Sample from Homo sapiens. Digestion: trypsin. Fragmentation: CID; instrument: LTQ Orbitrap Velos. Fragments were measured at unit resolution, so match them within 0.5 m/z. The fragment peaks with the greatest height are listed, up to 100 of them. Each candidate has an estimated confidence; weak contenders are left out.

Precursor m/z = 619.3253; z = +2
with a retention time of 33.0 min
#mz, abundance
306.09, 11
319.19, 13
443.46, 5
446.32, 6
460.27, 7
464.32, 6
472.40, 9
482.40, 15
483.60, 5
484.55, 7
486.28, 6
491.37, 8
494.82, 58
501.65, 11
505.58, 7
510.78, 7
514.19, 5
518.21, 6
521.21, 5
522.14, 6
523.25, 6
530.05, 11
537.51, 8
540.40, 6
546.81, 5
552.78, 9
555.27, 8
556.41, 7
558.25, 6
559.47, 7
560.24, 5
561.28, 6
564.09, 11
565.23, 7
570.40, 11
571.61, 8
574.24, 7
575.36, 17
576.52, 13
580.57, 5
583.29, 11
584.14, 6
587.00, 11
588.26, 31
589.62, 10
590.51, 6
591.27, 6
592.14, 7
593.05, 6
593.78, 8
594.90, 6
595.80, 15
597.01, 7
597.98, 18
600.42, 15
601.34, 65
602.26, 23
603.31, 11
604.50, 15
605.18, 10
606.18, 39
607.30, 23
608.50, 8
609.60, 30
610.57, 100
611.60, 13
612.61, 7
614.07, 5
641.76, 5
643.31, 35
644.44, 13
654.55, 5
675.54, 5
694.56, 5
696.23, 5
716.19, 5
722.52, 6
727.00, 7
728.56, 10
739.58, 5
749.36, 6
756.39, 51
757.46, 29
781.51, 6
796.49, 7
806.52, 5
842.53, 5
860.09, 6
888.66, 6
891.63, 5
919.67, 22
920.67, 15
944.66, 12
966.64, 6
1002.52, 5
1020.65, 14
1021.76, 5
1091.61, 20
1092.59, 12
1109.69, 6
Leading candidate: RDGSNIIYTAK - 0.99
Modifications: none; Precursor mass error: -8.2 ppm; Bond coverage: 6 of 10; Taxon: Homo sapiens; Precursor neutral mass: 1236.636 Da
Assignments: [(319.19, "y3"), (482.40, "y4"), (966.64, "y9"), (643.31, "b6"), (756.39, "b7"), (919.67, "b8"), (1020.65, "b9"), (1091.61, "b10"), (464.32, "y4-H2O"), (1002.52, "b9-H2O"), (610.57, "p-H2O(2+)"), (483.60, "y4 M+1"), (644.44, "b6 M+1"), (757.46, "b7 M+1"), (920.67, "b8 M+1"), (1021.76, "b9 M+1"), (1092.59, "b10 M+1")]